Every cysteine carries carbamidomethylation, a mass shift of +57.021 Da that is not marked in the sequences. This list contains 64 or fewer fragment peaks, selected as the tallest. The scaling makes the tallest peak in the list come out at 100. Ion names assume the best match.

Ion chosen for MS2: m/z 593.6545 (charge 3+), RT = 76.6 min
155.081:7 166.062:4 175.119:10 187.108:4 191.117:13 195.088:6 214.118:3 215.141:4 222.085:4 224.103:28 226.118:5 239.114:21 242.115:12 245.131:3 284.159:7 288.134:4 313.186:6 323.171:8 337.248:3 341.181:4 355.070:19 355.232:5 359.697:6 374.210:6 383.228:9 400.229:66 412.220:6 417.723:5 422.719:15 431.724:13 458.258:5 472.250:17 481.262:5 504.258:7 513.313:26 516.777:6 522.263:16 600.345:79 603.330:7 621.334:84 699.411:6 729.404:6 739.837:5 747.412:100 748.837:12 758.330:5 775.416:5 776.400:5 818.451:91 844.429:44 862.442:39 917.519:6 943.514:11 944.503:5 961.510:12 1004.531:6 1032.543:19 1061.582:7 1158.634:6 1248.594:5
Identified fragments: 175.12 = y1 | 400.23 = y3 | 513.31 = y4 | 600.35 = y5 | 747.41 = y6 | 374.21 = y6 2+ | 818.45 = y7 | 917.52 = y8 | 1061.58 = y10 | 1158.63 = y11 | 239.11 = b2 | 522.26 = b5 | 621.33 = b6 | 359.70 = b7 2+ | 775.42 = b8 | 862.44 = b9 | 431.72 = b9 2+ | 961.51 = b10 | 481.26 = b10 2+ | 1032.54 = b11 | 516.78 = b11 2+ | 729.40 = y6-H2O | 504.26 = b5-H2O | 603.33 = b6-H2O | 844.43 = b9-H2O | 422.72 = b9-H2O 2+ | 472.25 = b10-H2O 2+ | 155.08 = PG internal | 187.11 = SV internal | 224.10 = PGS-H2O internal | 226.12 = PQ internal | 242.12 = PGS internal | 284.16 = PSV internal | 341.18 = VPGS internal | 383.23 = PSVV internal | 412.22 = PGSVA internal
Matches:
1) THPSVVPGSVAFSLPQR	99%
Formula: C80H127N23O23
Calculated mass: 1777.9475 Da
Precursor error: -3.3 ppm
Backbone bonds with an ion: 12 of 16
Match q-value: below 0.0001
Source protein: Vesicle-fusing ATPase (NSF, P18708)
Location: 51-67
Protein's organism: Cricetulus griseus
Order taken from the database: T1-H2, P3-V5, P15-Q16

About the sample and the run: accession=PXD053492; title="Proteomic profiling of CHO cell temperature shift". This sample is of Cricetulus griseus origin. The sample: strain: CHO-K1 (monoclonal antibody producing); material: cells; medium: SFM-II; treatment: 37 °C (no shift). Enzyme used for proteolysis: trypsin. Acquisition: HCD on Orbitrap Eclipse.